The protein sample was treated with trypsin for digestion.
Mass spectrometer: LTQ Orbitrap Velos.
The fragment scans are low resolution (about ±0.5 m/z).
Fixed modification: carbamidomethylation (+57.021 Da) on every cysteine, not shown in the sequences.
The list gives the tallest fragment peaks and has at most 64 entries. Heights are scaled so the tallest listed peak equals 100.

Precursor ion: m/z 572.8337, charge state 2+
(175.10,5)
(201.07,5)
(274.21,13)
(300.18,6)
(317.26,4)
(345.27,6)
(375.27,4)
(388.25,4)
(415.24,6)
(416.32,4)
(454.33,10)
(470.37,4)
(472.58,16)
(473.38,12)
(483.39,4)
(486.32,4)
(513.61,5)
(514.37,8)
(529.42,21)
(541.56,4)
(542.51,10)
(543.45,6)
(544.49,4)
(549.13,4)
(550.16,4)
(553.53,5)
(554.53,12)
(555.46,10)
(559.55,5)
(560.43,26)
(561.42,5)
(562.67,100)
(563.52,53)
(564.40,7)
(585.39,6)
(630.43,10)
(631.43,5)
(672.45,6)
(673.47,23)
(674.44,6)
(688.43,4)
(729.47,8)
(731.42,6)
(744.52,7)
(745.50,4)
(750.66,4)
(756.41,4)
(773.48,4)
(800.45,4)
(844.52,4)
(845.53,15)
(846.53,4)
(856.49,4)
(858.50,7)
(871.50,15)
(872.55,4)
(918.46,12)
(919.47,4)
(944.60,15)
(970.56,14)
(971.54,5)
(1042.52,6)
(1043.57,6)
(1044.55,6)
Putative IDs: {"TVVTALSQAVR": "50%", "TVVTAISQAVR": "50%"}
Observed mass: 1143.653 Da
Identified fragments, taking the likeliest candidate: 175.10 y1, 274.21 y2, 345.27 y3, 473.38 y4, 560.43 y5, 673.47 y6, 744.52 y7, 845.53 y8, 944.60 y9, 1043.57 y10, 300.18 b3, 585.39 b6, 672.45 b7, 800.45 b8, 871.50 b9, 970.56 b10, 454.33 b5-H2O, 561.42 y5 M+1, 674.44 y6 M+1, 745.50 y7 M+1, 846.53 y8 M+1, 872.55 b9 M+1, 971.54 b10 M+1